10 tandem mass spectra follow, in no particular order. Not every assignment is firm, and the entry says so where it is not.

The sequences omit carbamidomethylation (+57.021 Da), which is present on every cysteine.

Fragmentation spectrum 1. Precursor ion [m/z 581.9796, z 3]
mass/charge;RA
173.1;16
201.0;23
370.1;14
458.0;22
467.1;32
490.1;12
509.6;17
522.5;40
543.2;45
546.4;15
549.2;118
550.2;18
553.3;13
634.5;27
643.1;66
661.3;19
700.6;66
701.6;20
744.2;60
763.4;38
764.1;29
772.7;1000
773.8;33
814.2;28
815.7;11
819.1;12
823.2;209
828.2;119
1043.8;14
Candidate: VTGSDQIEVNGLKVER (confidence 99%)
Modifications: none
Error: +0.4 ppm
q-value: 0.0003
Marked peaks:
mz,ion
458.0,y8(2+)
549.2,y15(3+)
643.1,y11(2+)
700.6,y12(2+)
744.2,y13(2+)
772.7,y14(2+)
814.2,y15-H2O(2+)
815.7,y7
823.2,y15(2+)

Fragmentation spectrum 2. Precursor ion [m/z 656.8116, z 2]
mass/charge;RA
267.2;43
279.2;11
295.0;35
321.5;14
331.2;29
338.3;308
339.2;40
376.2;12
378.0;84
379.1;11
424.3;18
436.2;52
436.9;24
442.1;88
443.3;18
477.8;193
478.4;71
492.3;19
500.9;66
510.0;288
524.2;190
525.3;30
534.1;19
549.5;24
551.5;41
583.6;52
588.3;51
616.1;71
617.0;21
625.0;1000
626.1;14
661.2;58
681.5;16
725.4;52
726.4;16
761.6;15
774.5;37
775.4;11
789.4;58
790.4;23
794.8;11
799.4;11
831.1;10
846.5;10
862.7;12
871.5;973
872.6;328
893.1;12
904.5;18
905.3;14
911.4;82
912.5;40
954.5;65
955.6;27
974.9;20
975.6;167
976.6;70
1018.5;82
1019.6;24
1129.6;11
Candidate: FFM(ox)PIHGEYR (confidence 99%)
Modifications: oxidation on M3
Error: +1.2 ppm
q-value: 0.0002
Marked peaks:
mz,ion
267.2,a2
295.0,b2
331.2,y5(2+)
338.3,y2
436.2,y7(2+)
442.1,b3
443.3,b3 13C
510.0,y8(2+)
524.2,y4
525.3,y4 13C
661.2,y5
774.5,y6
775.4,y6 13C
789.4,b6
790.4,b6 13C
871.5,y7
872.6,y7 13C
975.6,b8
976.6,b8 13C
1018.5,y8
1019.6,y8 13C

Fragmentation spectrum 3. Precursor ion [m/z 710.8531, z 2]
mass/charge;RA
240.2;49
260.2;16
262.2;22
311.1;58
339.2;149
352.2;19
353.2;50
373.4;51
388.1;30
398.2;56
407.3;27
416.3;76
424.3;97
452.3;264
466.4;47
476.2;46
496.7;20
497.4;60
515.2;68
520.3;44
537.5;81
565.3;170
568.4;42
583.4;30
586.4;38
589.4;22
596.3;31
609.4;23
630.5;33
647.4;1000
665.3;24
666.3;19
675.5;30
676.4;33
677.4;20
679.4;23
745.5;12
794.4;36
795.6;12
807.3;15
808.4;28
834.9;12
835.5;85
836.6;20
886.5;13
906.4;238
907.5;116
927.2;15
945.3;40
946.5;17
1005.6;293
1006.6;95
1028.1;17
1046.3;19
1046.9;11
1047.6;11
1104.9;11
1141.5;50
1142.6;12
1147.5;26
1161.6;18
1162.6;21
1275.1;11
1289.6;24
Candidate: DGSGVVAMDITIDK (confidence 99%)
Modifications: none
Error: +0.1 ppm
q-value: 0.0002
Marked peaks:
mz,ion
262.2,y2
398.2,b5-H2O
416.3,b5
476.2,y4
497.4,b6-H2O
515.2,b6
586.4,b7
589.4,y5
835.5,y7
836.6,y7 13C
906.4,y8
907.5,y8 13C
945.3,b10
946.5,b10 13C
1005.6,y9
1006.6,y9 13C
1141.5,b12-H2O
1142.6,b12-H2O 13C

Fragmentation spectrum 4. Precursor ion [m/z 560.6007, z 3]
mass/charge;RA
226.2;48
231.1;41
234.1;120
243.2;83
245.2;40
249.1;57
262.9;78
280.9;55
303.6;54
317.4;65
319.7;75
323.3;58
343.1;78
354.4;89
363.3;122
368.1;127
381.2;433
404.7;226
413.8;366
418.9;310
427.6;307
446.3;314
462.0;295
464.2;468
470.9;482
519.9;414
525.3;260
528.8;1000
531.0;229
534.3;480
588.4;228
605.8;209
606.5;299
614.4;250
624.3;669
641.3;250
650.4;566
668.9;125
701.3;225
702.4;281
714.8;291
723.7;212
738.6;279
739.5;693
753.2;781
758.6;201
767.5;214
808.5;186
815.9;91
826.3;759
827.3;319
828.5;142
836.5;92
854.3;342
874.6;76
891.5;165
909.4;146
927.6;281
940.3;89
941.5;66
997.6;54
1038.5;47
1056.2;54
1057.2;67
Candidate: NKDFTFTSDSGVFSK (confidence 99%)
Modifications: none
Error: -2.1 ppm
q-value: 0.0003
Marked peaks:
mz,ion
226.2,b2-NH3
234.1,y2
243.2,b2
363.3,y3-H2O
381.2,y3
404.7,y8-H2O(2+)
413.8,y8(2+)
418.9,b7-H2O(2+)
427.6,b7(2+)
464.2,y9(2+)
519.9,b9-H2O(2+)
528.8,b9(2+)
588.4,y11(2+) or b5-H2O
606.5,b5 or y6-H2O
624.3,y6
641.3,b12-H2O(2+)
650.4,b12(2+)
714.8,b13-H2O(2+)
723.7,b13(2+)
739.5,y7
753.2,b6
758.6,b14-H2O(2+)
767.5,b14(2+)
826.3,y8
827.3,y8 13C
836.5,b7-H2O
854.3,b7
927.6,y9
1038.5,b9-H2O

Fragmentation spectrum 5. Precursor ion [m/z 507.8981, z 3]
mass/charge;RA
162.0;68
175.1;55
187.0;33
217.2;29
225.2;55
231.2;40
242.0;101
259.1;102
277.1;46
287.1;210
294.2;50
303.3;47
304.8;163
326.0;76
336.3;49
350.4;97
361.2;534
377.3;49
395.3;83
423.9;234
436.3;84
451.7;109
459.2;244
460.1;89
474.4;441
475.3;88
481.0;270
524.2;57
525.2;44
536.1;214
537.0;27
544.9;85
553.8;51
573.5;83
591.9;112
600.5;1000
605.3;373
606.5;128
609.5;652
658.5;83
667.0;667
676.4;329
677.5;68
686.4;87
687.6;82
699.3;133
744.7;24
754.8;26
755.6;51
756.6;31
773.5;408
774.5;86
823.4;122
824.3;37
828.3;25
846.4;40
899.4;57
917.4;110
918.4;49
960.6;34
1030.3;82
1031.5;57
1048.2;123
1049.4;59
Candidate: GSQNSSEDRSETPK (confidence 30%)
Marked peaks:
mz,ion
474.4,y4
475.3,y4 13C
481.0,y8(2+) or b9(2+)
699.3,y6-H2O
1030.3,b10-H2O or y9-H2O
1048.2,b10 or y9

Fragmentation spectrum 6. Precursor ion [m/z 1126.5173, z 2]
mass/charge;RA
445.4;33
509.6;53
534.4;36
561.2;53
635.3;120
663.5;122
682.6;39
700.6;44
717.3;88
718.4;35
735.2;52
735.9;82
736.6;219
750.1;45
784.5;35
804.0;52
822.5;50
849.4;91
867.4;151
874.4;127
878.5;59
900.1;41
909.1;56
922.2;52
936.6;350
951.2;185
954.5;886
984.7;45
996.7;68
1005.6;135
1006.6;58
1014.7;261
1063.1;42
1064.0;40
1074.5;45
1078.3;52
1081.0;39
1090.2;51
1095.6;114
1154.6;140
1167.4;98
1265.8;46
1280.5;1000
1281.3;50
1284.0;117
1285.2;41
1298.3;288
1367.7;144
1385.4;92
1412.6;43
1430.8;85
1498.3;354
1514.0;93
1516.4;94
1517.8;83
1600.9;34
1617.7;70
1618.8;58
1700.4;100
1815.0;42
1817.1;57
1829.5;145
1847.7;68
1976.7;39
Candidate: (pyro)-QIPNPTTSFESISMTTEEEK (confidence 99%)
Modifications: cyclisation to pyroglutamate on the N-terminus
Error: -0.1 ppm
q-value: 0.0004
Marked peaks:
mz,ion
534.4,y4
635.3,y5
717.3,b7-H2O
735.2,b7
736.6,y6
822.5,b8
849.4,y7-H2O
867.4,y7
900.1,y16-H2O(2+)
909.1,y16(2+)
936.6,y8-H2O
954.5,y8
1005.6,y18-H2O(2+)
1014.7,y18(2+)
1154.6,y10
1280.5,b12-H2O
1281.3,b12-H2O 13C
1367.7,b13-H2O
1412.6,y12-H2O
1430.8,y12
1517.8,y13
1617.7,b15
1847.7,b17

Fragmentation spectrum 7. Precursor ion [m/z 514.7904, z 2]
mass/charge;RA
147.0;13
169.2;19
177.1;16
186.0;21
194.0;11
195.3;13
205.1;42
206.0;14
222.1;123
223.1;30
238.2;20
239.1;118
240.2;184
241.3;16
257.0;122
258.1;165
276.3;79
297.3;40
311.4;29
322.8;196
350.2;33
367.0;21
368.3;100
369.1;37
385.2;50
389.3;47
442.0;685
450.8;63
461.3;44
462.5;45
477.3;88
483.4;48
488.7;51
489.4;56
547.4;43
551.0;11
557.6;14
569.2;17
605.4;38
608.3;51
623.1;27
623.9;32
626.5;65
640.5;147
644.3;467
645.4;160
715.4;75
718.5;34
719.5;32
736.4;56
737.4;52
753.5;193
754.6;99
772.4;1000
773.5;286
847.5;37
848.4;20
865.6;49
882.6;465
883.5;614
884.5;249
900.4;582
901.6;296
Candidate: KQGAPSAIEK (confidence 99%)
Modifications: none
Error: +0.0 ppm
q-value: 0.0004
Marked peaks:
mz,ion
239.1,b2-H2O
240.2,b2-NH3
257.0,b2
258.1,y2-H2O
297.3,b3-NH3
322.8,y6(2+)
368.3,b4-NH3
385.2,b4
389.3,y3
442.0,b9(2+) or y9-H2O(2+)
450.8,y9(2+)
547.4,y5
569.2,b6
640.5,b7
644.3,y6
645.4,y6 13C
715.4,y7
736.4,b8-NH3
753.5,b8
754.6,b8 13C
772.4,y8
773.5,y8 13C
882.6,b9
900.4,y9
901.6,y9 13C

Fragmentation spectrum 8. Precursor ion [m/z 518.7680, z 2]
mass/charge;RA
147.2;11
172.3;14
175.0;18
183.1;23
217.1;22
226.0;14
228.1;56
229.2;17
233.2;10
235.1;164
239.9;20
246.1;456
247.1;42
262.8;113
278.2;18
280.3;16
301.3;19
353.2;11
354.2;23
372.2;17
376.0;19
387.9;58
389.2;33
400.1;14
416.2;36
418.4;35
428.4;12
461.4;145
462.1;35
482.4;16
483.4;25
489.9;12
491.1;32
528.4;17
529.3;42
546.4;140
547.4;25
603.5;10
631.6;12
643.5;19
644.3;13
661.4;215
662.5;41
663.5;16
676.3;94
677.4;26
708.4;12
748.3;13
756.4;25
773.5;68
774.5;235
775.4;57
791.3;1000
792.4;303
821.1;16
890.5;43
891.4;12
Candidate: DFIDKGDVK (confidence 99%)
Modifications: none
Error: -2.1 ppm
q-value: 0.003
Marked peaks:
mz,ion
228.1,y2-H2O
235.1,a2
246.1,y2
262.8,b2
418.4,y4
461.4,y8(2+)
491.1,b4
529.3,y5-NH3
546.4,y5
547.4,y5 13C
661.4,y6
662.5,y6 13C
676.3,b6
677.4,b6 13C
756.4,y7-H2O
773.5,b7-H2O
774.5,y7
775.4,y7 13C
791.3,b7
792.4,b7 13C
890.5,b8
891.4,b8 13C

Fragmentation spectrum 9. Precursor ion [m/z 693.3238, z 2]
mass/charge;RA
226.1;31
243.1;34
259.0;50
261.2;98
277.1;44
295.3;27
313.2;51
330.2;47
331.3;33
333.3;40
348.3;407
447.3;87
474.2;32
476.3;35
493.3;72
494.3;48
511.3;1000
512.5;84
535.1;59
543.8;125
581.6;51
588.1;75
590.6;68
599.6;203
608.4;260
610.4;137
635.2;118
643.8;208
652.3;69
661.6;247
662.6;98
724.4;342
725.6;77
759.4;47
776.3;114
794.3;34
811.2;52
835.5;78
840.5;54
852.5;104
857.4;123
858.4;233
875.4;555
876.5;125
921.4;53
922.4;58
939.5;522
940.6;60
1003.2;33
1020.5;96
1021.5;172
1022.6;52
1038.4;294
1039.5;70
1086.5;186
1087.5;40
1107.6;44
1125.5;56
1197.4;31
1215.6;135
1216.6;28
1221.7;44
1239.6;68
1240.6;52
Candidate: VAEM(ox)SQNVYSNK (confidence 99%)
Modifications: oxidation on M4
Error: +2.7 ppm
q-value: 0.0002
Marked peaks:
mz,ion
243.1,y2-H2O
261.2,y2
330.2,y3-H2O
348.3,y3
447.3,b4
493.3,y4-H2O
511.3,y4
512.5,y4 13C
543.8,y9(2+)
608.4,y10(2+)
610.4,y5
643.8,y11(2+)
724.4,y6
725.6,y6 13C
759.4,b7-NH3
776.3,b7
835.5,y7-NH3
852.5,y7
857.4,b8-H2O
858.4,b8-NH3
875.4,b8
876.5,b8 13C
921.4,y8-H2O
922.4,y8-NH3
939.5,y8
940.6,y8 13C
1020.5,b9-H2O
1021.5,b9-NH3
1022.6,b9-NH3 13C
1038.4,b9
1039.5,b9 13C
1086.5,y9
1087.5,y9 13C
1107.6,b10-H2O
1125.5,b10
1215.6,y10
1216.6,y10 13C
1221.7,b11-H2O
1239.6,b11
1240.6,b11 13C

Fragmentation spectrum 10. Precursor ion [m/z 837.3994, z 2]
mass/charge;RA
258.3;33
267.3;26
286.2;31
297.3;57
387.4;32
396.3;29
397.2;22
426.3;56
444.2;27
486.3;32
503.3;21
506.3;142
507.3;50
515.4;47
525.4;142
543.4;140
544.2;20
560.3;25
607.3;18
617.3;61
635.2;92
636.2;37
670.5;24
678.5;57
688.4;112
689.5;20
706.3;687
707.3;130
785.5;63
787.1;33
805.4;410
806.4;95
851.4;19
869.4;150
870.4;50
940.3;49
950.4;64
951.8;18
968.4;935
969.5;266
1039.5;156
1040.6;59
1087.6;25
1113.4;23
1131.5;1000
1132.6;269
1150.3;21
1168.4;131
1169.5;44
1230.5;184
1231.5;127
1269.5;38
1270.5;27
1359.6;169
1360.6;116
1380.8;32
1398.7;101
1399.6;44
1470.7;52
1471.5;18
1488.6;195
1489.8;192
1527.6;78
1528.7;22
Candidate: GKEEVYYVAETEEK (confidence 99%)
Modifications: none
Error: +0.6 ppm
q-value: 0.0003
Marked peaks:
mz,ion
444.2,b4
506.3,y4
507.3,y4 13C
515.4,a5
525.4,b5-H2O
543.4,b5
544.2,b5 13C
617.3,y5-H2O
635.2,y5
636.2,y5 13C
688.4,b6-H2O
689.5,b6-H2O 13C
706.3,y6 or b6
805.4,y7
806.4,y7 13C
851.4,b7-H2O
869.4,b7
870.4,b7 13C
968.4,y8
969.5,y8 13C
1039.5,b9
1040.6,b9 13C
1113.4,y9-H2O
1131.5,y9
1132.6,y9 13C
1168.4,b10
1169.5,b10 13C
1230.5,y10
1231.5,y10 13C
1269.5,b11
1270.5,b11 13C
1359.6,y11
1360.6,y11 13C
1398.7,b12
1399.6,b12 13C
1470.7,y12-H2O
1488.6,y12
1489.8,y12 13C
1527.6,b13
1528.7,b13 13C

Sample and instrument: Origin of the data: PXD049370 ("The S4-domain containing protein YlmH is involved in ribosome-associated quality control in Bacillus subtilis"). The sample derives from Bacillus subtilis subsp. subtilis str. 168. The protease used was trypsin. Data were collected on Q Exactive Plus. Fragments were measured at unit resolution, so match them within 0.5 m/z.